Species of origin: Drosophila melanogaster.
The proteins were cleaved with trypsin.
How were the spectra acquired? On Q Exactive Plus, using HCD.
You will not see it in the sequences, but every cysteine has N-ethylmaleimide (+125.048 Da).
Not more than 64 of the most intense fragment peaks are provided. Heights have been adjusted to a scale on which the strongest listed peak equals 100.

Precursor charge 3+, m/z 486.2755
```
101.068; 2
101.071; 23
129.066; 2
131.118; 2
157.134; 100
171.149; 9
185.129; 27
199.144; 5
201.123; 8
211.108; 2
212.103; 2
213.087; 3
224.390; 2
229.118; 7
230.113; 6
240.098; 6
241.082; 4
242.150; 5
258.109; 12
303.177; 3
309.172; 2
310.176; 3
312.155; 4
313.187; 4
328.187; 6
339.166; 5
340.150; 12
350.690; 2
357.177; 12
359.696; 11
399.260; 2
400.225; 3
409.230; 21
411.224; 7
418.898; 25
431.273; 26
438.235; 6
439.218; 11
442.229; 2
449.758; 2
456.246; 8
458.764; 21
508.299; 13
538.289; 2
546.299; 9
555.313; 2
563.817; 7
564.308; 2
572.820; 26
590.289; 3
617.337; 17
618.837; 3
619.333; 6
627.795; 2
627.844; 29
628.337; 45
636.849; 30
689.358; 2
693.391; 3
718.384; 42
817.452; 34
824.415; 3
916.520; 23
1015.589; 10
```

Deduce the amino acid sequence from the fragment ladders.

The 3+ precursor at m/z 486.2755 corresponds to a neutral mass of 1455.805 Da.

y ladder, read from the C-terminal end, beginning with water plus a proton (19.018):
y? 431.273: +412.255 = a gap of unknown composition
y? 546.299: +115.026 = D
y? 617.337: +71.038 = A
y? 718.384: +101.047 = T
y? 817.452: +99.068 = V
y? 916.520: +99.068 = V
y? 1015.589: +99.069 = V
MH+ minus the last y ion: 441.22 = a gap of unknown composition

b ions in order from the N-terminus, measured from a proton (1.007):
b2 185.129: +184.122 = a gap, perhaps A + L/I
b3 313.187: +128.058 = Q
b4 442.229: +129.042 = E

Partial sequence: [184.122]QEVVVTAD[412.255].

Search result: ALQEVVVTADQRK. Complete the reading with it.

AL accounts for the 184.122 gap (calc. 184.121).
QRK accounts for the 412.255 gap (calc. 412.255).
Peptide mass: 1455.805 Da (calculated).

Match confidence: 0.99
Peak identities:
431.273 → y3
546.299 → y4
617.337 → y5
309.172 → y5++
718.384 → y6
359.696 → y6++
817.452 → y7
409.230 → y7++
916.520 → y8
458.764 → y8++
1015.589 → y9
508.299 → y9++
572.820 → y10++
636.849 → y11++
693.391 → y12++
185.129 → b2
313.187 → b3
442.229 → b4
350.690 → y6-H2O++
400.225 → y7-H2O++
449.758 → y8-H2O++
563.817 → y10-H2O++
564.308 → y10-NH3++
627.844 → y11-H2O++
628.337 → y11-NH3++
157.134 → a2
171.149 → int. VV-CO
199.144 → int. VV
201.123 → int. VT
211.108 → int. EV-H2O
229.118 → int. EV
230.113 → int. QE-CO
240.098 → int. QE-H2O
242.150 → int. LQ
258.109 → int. QE
310.176 → int. EVV-H2O
328.187 → int. EVV
339.166 → int. QEV-H2O
357.177 → int. QEV
399.260 → int. VVVT
456.246 → int. QEVV
101.071 → imm Q